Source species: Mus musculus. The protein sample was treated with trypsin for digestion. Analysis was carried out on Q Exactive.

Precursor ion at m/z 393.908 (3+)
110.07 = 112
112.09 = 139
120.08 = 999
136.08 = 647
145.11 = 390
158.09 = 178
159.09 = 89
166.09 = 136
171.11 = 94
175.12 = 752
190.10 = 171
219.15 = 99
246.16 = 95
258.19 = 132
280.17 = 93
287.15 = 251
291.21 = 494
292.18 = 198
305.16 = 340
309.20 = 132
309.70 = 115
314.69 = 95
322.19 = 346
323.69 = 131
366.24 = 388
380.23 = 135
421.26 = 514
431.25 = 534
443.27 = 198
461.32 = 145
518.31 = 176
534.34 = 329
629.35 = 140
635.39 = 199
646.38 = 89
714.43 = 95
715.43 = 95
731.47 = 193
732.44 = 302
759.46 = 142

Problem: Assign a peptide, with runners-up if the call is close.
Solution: (+144.10)-FRPTLVFR, 99%

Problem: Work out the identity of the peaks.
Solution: 175.12 is y(1) +R, 322.19 is y(2) +F, 421.26 is y(3) +V, 534.34 is y(4) +L, 635.39 is y(5) +T, 732.44 is y(6) +P, 292.18 is b(1) +(+144.10)-F, 646.38 is b(4) +RPT, 323.69 is b(4)^2, 759.46 is b(5) +L, 380.23 is b(5)^2, 158.09 is y(1)-17, 305.16 is y(2)-17, 714.43 is y(6)-18, 431.25 is b(2)-17, 629.35 is b(4)-17, 314.69 is b(4)-18^2, 731.47 is a(5), 112.09 is Imm-R-17, 120.08 is Imm-F, 145.11 is intact tag

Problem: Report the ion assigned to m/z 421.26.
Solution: m/z 421.26 is labelled y(3), which refers to the last 3 residues (VFR), charge 1+.

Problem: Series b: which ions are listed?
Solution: b1, b4 and b5.

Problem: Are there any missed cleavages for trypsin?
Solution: There are none.

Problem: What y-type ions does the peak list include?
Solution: y1, y2, y3, y4, y5 and y6.